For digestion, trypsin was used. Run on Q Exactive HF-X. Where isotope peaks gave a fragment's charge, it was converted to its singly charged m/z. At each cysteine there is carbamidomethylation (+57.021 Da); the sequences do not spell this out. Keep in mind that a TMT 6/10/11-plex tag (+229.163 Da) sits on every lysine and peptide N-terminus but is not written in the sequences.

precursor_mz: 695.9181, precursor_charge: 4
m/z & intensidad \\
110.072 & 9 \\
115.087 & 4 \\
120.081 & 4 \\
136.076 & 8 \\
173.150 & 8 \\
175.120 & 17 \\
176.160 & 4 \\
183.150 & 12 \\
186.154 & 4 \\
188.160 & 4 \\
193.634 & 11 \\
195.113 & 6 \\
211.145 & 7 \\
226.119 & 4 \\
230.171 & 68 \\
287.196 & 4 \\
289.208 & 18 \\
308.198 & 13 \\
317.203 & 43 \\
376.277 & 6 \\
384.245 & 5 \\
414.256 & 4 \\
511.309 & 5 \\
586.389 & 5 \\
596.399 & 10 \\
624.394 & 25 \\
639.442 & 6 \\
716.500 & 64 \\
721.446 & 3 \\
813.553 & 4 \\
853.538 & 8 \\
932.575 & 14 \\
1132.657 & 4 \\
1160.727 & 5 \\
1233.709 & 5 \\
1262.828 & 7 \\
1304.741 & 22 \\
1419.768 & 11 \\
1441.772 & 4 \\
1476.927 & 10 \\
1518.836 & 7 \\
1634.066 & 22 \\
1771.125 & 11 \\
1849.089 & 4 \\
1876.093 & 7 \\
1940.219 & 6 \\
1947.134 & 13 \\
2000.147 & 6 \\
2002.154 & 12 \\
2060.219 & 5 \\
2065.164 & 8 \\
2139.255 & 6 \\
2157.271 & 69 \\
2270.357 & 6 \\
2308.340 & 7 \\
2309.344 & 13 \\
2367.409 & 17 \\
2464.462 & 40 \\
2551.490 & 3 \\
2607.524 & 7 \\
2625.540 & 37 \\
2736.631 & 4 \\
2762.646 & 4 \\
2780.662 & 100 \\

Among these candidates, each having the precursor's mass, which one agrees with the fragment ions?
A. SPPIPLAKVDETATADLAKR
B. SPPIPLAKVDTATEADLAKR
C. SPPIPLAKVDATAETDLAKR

C, which is SPPIPLAKVDATAETDLAKR.

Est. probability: 0.99
Ion assignments:
- y1, 175.120
- internal PI-CO, 183.150
- internal PP, 195.113
- internal PI, 211.145
- intact tag, 230.171
- a1, 289.208
- internal PPI, 308.198
- b1, 317.203
- b2, 414.256
- b3, 511.309
- y3-NH3, 586.389
- a4, 596.399
- b4, 624.394
- internal PLAK, 639.442
- y4, 716.500
- b5, 721.446
- internal PLAKVD, 853.538
- y6, 932.575
- y8, 1132.657
- y9, 1233.709
- b8, 1262.828
- y10, 1304.741
- y11, 1419.768
- b10, 1476.927
- y12, 1518.836
- b14, 1849.089
- y13, 1876.093
- y14, 1947.134
- y15, 2060.219
- b16, 2065.164
- y16-H2O, 2139.255
- y16, 2157.271
- y17, 2270.357
- y18, 2367.409
- y19, 2464.462
- precursor, 2780.662